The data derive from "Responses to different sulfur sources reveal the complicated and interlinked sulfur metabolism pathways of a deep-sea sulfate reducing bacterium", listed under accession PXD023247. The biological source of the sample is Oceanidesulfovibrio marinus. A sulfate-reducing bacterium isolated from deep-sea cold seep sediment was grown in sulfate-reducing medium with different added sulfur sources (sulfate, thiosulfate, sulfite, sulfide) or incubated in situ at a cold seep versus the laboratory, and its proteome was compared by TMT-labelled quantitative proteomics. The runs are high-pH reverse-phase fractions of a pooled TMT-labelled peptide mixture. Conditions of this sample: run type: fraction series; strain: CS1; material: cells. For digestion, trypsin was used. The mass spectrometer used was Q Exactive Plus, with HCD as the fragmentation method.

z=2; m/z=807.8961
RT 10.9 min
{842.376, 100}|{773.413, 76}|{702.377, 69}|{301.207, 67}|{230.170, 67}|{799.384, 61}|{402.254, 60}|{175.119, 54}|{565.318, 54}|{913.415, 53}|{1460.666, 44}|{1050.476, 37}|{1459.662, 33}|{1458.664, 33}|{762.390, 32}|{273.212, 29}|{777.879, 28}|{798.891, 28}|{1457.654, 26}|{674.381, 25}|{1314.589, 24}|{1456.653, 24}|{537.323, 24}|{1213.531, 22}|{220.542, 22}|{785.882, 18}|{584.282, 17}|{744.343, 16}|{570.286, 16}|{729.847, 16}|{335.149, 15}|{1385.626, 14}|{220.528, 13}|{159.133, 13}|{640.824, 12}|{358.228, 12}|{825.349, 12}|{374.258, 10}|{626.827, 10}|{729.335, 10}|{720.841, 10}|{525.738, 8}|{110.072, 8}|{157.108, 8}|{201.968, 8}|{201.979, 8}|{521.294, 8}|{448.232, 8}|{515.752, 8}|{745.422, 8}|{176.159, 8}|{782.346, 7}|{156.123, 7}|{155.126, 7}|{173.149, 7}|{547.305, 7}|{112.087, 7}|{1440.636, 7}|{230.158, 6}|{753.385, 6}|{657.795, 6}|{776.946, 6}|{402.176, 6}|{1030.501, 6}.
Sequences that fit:
* (+229.16)-ATYHAPC(+57.02)HLC(+57.02)R [confident, 99%]
Mods: a TMT 6/10/11-plex tag on the N-terminus, carbamidomethylation on C7 and carbamidomethylation on C10
Formula: C66[13C]4H108N21[15N]O18S2
Monoisotopic mass: 1613.7758 Da
Bonds covered: 9 of 10
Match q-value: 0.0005
Measured neutral mass: 1613.778 Da
Order not fixed by the main ion series: P6-C7
Assignments:
m/z 110.072: Imm-H
m/z 112.087: Imm-R-NH3
m/z 157.108: y1-H2O
m/z 175.119: y1
m/z 230.170: cleaved tag
m/z 273.212: a1
m/z 301.207: b1
m/z 335.149: y2
m/z 374.258: a2
m/z 402.176: int TYH
m/z 402.254: b2
m/z 448.232: y3
m/z 515.752: b7++
m/z 525.738: y8++
m/z 537.323: a3
m/z 547.305: b3-H2O
m/z 565.318: b3
m/z 584.282: b8++
m/z 640.824: b9++
m/z 657.795: y10++
m/z 674.381: a4
m/z 702.377: b4
m/z 720.841: b10++
m/z 745.422: a5
m/z 773.413: b5
m/z 798.891: precursor-H2O++
m/z 799.384: precursor-NH3++
m/z 825.349: y6-NH3
m/z 842.376: y6
m/z 913.415: y7
m/z 1030.501: b7
m/z 1050.476: y8
m/z 1213.531: y9
m/z 1314.589: y10